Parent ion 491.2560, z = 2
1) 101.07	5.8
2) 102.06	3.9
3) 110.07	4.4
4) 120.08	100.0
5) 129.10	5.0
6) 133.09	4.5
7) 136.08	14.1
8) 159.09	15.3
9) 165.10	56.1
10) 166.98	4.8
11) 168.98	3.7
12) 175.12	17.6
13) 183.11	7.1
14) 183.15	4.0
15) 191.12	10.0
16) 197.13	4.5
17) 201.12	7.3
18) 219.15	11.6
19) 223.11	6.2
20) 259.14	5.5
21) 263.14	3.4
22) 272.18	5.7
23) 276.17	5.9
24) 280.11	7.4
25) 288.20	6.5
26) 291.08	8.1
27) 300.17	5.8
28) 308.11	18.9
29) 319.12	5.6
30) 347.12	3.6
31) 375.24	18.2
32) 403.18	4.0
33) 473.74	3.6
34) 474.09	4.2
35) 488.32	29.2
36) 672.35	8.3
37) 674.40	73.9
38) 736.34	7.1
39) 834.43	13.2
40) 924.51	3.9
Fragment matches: 120.08 = imm. F | 159.09 = imm. W | 175.12 = y1 | 183.11 = int. VT-H2O | 201.12 = int. VT | 259.14 = y2-NH3 | 272.18 = int. WI-CO | 276.17 = y2 | 280.11 = a2 | 300.17 = int. WI | 308.11 = b2 | 319.12 = int. C(cam)W-CO | 347.12 = int. C(cam)W | 375.24 = y3 | 488.32 = y4 | 674.40 = y5 | 834.43 = y6
First choice: FC(cam)WIVTR
Chance of being right: 0.99
Monoisotopic mass: 980.4902 Da; Bonds covered: 6 of 6; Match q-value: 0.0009; Species: Homo sapiens; Order not shown by the fragments: none

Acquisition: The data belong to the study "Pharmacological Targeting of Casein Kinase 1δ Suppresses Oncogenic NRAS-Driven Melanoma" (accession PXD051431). organism=Homo sapiens. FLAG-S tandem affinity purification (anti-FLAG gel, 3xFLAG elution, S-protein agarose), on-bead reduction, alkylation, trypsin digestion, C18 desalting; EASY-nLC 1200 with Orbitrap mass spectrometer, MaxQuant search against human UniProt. Sample details: strain: SK-MEL-103; material: cells; treatment: bait: empty vector (FLAG-S); extract: tandem affinity purification (anti-FLAG then S-protein). Digestion was done with trypsin. Instrument and fragmentation method: Q Exactive, HCD.